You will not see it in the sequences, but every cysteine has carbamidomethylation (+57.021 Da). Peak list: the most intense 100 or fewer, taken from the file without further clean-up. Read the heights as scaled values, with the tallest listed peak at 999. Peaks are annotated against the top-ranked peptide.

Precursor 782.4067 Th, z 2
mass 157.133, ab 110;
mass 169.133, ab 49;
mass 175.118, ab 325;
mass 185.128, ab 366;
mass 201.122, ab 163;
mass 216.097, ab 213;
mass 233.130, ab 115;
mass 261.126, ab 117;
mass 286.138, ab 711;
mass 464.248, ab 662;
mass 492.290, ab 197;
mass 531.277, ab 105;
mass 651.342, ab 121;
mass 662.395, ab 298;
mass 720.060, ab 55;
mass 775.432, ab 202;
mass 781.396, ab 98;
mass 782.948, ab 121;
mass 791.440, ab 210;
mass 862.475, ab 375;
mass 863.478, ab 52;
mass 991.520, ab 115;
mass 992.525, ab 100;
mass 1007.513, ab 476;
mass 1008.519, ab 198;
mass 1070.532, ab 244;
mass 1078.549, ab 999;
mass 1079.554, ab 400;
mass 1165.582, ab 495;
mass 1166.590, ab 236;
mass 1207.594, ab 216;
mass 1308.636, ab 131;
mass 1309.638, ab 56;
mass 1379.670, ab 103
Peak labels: [(175.118, "y1"), (492.290, "y4"), (662.395, "y6"), (791.440, "y7"), (862.475, "y8"), (991.520, "y9"), (1078.549, "y10"), (1207.594, "y11"), (1308.636, "y12"), (1379.670, "y13"), (185.128, "b2"), (157.133, "a2"), (863.478, "y8 13C"), (992.525, "y9 13C"), (1079.554, "y10 13C"), (1309.638, "y12 13C")]
Match: IAATESQ[+0.9840]AEGIGLFR
ID confidence: 99%
Modifications: deamidation on Q7
Formula: C68H110N18O24
Calculated monoisotopic mass: 1562.7940 Da
Bond coverage: 10 of 14
Stretches of unproven order: I1-A2, G10-I11, G12-F14

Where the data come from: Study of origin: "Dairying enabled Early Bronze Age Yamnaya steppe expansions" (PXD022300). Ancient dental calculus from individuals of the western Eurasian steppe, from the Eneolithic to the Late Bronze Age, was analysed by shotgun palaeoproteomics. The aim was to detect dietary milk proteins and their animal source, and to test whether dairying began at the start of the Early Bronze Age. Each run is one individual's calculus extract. Sample conditions: organism: Homo sapiens; material: dental calculus (ancient). Peptides were generated by digestion with trypsin. Instrument of acquisition: Q Exactive HF.